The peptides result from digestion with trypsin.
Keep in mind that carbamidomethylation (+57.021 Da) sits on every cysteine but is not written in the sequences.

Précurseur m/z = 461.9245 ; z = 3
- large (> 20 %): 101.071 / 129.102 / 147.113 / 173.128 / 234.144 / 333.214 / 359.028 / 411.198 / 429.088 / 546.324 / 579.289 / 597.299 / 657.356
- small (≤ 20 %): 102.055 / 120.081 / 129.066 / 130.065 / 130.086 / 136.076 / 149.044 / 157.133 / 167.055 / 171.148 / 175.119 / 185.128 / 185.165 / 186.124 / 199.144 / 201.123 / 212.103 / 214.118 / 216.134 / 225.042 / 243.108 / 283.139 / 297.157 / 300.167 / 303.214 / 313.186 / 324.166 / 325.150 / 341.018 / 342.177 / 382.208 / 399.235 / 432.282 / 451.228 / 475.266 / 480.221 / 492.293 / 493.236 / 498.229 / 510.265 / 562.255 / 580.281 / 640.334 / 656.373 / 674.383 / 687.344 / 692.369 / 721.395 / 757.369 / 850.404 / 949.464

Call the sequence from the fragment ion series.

The precursor sits at m/z 461.9245 with charge 3+, so the neutral mass is 1382.752 Da.

y series, read from the C-terminus, starting from water plus a proton (19.018):
y1 147.113: +128.095 = K
y2 234.144: +87.031 = S
y3 333.214: +99.070 = V
y4 432.282: +99.068 = V
y5 546.324: +114.042 = N
y6 674.383: +128.059 = Q
What is left from the last y ion to MH+: 709.38 = residues left unassigned

The b series goes from the N-terminus, and its starting value is a proton (1.007):
b(n) 382.208: +381.201 = residues left unassigned
b(n) 510.265: +128.057 = Q
b(n) 597.299: +87.034 = S

The complement of y 674.383 lies 113.08 from b 597.299: L/I

What the steps support is (381.201 Da)QSLQNVVSK; they leave the rest open. L stands for leucine or isoleucine, which have the same mass.

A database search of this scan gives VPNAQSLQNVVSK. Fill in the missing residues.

The gap of 381.201 is VPNA, calculated 381.201.
Calculated mass 1382.752 Da; observed 1382.752 Da.

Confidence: confident
Assignments: 147.113 [y1], 234.144 [y2], 333.214 [y3], 432.282 [y4], 546.324 [y5], 674.383 [y6], 382.208 [b4], 510.265 [b5], 597.299 [b6], 129.102 [y1-H2O], 130.086 [y1-NH3], 216.134 [y2-H2O], 656.373 [y6-H2O], 657.356 [y6-NH3], 493.236 [b5-NH3], 579.289 [b6-H2O], 692.369 [b7-H2O], 283.139 [internal PNA], 313.186 [internal NVV], 342.177 [internal QNV], 411.198 [internal PNAQ], 498.229 [internal PNAQS], 101.071 [immonium Q]